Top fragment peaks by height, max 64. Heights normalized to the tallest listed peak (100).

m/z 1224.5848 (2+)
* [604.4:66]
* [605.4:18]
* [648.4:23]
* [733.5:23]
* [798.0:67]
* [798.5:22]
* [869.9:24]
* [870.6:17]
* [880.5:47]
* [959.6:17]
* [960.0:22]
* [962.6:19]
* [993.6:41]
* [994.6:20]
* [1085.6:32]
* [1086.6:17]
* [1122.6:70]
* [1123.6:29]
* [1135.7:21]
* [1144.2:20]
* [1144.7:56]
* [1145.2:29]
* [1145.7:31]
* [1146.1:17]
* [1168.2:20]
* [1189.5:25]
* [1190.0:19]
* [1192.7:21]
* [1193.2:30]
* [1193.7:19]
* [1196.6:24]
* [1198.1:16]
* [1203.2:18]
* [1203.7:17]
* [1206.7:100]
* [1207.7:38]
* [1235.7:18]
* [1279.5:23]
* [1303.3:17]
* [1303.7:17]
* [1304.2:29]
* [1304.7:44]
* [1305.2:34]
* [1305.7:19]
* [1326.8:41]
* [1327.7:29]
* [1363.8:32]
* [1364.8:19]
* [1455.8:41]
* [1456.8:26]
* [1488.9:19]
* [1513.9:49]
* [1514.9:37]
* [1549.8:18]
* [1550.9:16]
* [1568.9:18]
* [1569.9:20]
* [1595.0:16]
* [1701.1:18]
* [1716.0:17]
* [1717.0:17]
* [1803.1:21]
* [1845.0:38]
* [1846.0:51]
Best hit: [TMT6plex]-QMDEFIEIQSSTGTWYQR, 90%
Modifications: a TMT 6/10/11-plex tag on the N-terminus | Calculated mass: 2447.1630 Da | Error: -3.3 ppm | Share of listed intensity explained: 41% | Bond coverage: 7 of 17 | Measured neutral mass: 2447.155 Da | Residues whose order the peaks leave open: Q1-D3, S10-R18
What each peak is: 604.4: b3, 605.4: b3 M+1, 733.5: b4, 880.5: b5, 993.6: b6, 994.6: b6 M+1, 1085.6: y9, 1086.6: y9 M+1, 1122.6: b7, 1123.6: b7 M+1, 1196.6: y10-NH3, 1235.7: b8, 1326.8: y11, 1327.7: y11 M+1, 1363.8: b9, 1364.8: b9 M+1, 1455.8: y12, 1456.8: y12 M+1, 1568.9: y13, 1569.9: y13 M+1, 1716.0: y14, 1717.0: y14 M+1, 1845.0: y15, 1846.0: y15 M+1

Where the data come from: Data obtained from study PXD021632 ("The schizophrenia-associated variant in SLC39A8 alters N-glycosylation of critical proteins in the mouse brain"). The protease here was trypsin. The measurements used Orbitrap Fusion Lumos as the mass spectrometer and CID for fragmentation. Fragments were measured at unit resolution, so match them within 0.5 m/z.